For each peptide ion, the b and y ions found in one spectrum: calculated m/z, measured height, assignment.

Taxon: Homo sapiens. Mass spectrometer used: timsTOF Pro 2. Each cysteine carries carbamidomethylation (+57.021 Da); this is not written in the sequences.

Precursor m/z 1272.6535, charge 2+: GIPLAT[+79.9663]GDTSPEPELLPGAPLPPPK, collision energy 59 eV
147.113	170	y1
244.166	457	y2
341.218	477	y3
438.271	999	y4
452.287	346	b5
551.355	189	y5
648.408	78	y6
719.445	242	y7
873.519	242	y9
986.603	261	y10
993.429	202	b10
1228.730	235	y12
1325.783	359	y13
1454.825	327	y14
1551.878	59	y15
1671.788	248	b16
1825.862	72	b18

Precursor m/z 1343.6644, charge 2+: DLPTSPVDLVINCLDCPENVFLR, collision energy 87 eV
175.119	999	y1
288.203	835	y2
326.171	982	b3
435.271	901	y3
534.340	884	y4
648.383	344	y5
710.372	934	b7
777.425	393	y6
825.399	852	b8
874.478	835	y7
938.483	639	b9
1034.509	982	y8
1037.551	197	b10
1149.536	147	y9
1150.635	164	b11
1262.620	524	y10
1422.650	672	y11
1424.709	360	b13
1536.693	442	y12
1537.793	393	b14
1649.777	753	y13
1748.846	180	y14
1812.851	213	b16
1861.930	672	y15
1976.957	524	y16

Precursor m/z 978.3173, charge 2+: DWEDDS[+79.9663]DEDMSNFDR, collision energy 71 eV
175.119	353	y1
290.146	602	y2
302.114	830	b2
431.156	463	b3
437.214	441	y3
546.183	948	b4
551.257	632	y4
638.289	889	y5
661.210	426	b5
769.330	999	y6
828.208	294	b6
884.357	441	y7
943.235	198	b7
1013.399	830	y8
1072.278	162	b8
1128.426	73	y9
1187.305	345	b9
1295.425	162	y10
1410.452	323	y11
1525.479	367	y12
1654.521	176	y13

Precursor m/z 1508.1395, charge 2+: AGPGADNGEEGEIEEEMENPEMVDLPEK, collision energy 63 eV
601.319	999	y5
1057.523	870	y9
1084.418	777	b12
1300.609	481	y11
1689.735	426	y14
1818.777	740	y15
1958.756	222	b19

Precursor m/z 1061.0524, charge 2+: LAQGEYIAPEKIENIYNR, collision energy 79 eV
313.187	551	b3
370.208	542	b4
452.225	379	y3
499.251	215	b5
565.309	560	y4
662.314	500	b6
679.352	999	y5
775.398	77	b7
808.395	698	y6
846.436	250	b8
921.479	198	y7
1049.574	637	y8
1178.616	379	y9
1275.669	293	y10
1346.706	586	y11
1442.753	336	b13
1459.790	181	y12
1556.796	190	b14
1622.854	336	y13
1669.880	95	b15
1751.896	190	y14
1808.918	474	y15
1832.943	215	b16

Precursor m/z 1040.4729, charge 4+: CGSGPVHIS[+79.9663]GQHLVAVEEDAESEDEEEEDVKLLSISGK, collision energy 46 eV
147.113	999	y1
204.134	424	y2
218.059	618	b2
291.166	589	y3
305.091	367	b3
348.150	568	b7++
362.113	323	b4
404.250	431	y4
488.191	395	b9++
491.282	783	y5
530.324	180	y10++
558.234	259	b6
604.366	848	y6
659.367	381	y12++
695.293	747	b7
717.451	331	y7
808.377	668	b8
845.545	812	y8
944.614	410	y9
969.432	201	b18++
1059.641	266	y10
1062.464	352	b20++
1188.683	359	y11
1317.726	496	y12
1431.685	345	y26++
1446.769	151	y13
1575.811	280	y14
1580.704	165	b15
1690.838	424	y15
1999.923	65	y37++

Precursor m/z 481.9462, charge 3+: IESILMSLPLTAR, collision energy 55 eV
175.119	555	y1
243.134	712	b2
246.156	496	y2
330.166	999	b3
347.204	464	y3
443.250	392	b4
460.288	620	y4
556.334	353	b5
557.341	895	y5
670.425	144	y6
757.457	385	y7
888.497	372	y8
1001.581	59	y9

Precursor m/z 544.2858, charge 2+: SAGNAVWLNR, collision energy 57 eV
175.119	360	y1
216.098	248	b3
289.162	285	y2
330.141	565	b4
401.178	422	b5
402.246	453	y3
500.246	292	b6
588.325	999	y4
686.326	143	b7
687.394	403	y5
758.431	726	y6
872.474	267	y7
913.453	285	b9
929.495	298	y8

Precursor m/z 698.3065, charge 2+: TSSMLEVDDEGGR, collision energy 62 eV
189.087	999	b2
276.119	891	b3
289.162	831	y3
418.204	867	y4
533.231	674	y5
648.258	891	y6
649.286	457	b6
747.327	867	y7
748.355	481	b7
876.369	879	y8
989.453	782	y9
1120.494	361	y10
1207.526	385	y11
1294.558	301	y12

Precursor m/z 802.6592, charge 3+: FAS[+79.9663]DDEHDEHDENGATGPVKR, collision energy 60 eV
219.113	572	b2
303.214	814	y2
329.206	806	y6++
364.724	741	y7++
402.282	644	y3
499.335	628	y4
556.357	999	y5
640.821	548	y12++
657.404	290	y6
689.715	701	b11++
705.342	500	y13++
728.441	524	y7
754.236	709	b12++
762.856	387	y14++
785.463	685	y8
831.385	330	y15++
895.906	427	y16++
899.506	362	y9
997.294	693	b8
1010.933	362	y18++
1028.548	185	y10
1094.432	564	y19++
1143.575	870	y11
1280.634	491	y12
1409.677	72	y13

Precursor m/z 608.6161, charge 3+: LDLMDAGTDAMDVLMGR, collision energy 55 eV
232.140	999	y2
476.265	956	y4
575.333	680	y5
588.270	869	b5
659.307	883	b6
690.360	521	y6
817.376	188	b8
821.401	970	y7
892.438	174	y8
1007.465	304	y9
1482.639	680	y14